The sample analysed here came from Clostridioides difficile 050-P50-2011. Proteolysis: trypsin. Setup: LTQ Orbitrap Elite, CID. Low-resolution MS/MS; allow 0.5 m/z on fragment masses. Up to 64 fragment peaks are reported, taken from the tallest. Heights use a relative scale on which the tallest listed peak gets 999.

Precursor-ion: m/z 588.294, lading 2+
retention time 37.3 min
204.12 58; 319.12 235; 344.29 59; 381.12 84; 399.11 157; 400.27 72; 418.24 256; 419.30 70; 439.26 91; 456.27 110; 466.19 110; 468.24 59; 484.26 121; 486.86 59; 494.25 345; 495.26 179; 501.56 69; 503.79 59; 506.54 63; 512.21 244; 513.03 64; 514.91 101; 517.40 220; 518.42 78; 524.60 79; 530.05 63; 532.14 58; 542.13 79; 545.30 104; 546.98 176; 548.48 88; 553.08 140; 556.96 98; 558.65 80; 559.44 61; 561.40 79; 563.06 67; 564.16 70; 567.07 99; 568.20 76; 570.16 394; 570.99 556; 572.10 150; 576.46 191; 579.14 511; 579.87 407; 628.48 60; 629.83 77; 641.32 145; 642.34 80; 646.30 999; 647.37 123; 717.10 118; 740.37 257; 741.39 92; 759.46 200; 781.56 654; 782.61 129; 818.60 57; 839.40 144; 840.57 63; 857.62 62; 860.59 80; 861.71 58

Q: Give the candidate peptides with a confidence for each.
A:
- EGETIEVVDGK: confident

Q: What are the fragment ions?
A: 204.12 y2; 319.12 y3; 399.11 b4-H2O; 418.24 y4; 419.30 y4 isotope; 512.21 b5-H2O; 513.03 b5-H2O isotope; 517.40 y5; 518.42 y5 isotope; 579.14 prec-H2O^2+; 641.32 b6-H2O; 642.34 b6-H2O isotope; 646.30 y6; 647.37 y6 isotope; 740.37 b7-H2O; 759.46 y7; 839.40 b8-H2O; 840.57 b8-H2O isotope; 860.59 y8

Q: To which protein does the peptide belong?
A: Pyrophosphokinase (SAMEA1710456_00480, A0AAX3GW48), residues 89 to 99; number of other genes with the same peptide: 2.

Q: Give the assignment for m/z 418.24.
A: m/z 418.24 corresponds to y4, i.e. the last 4 residues (VDGK), charge 1+.

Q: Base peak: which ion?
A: Assignment for m/z 646.30: y6, i.e. the last 6 residues (EVVDGK), charge 1+.

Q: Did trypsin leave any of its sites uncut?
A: Zero missed sites.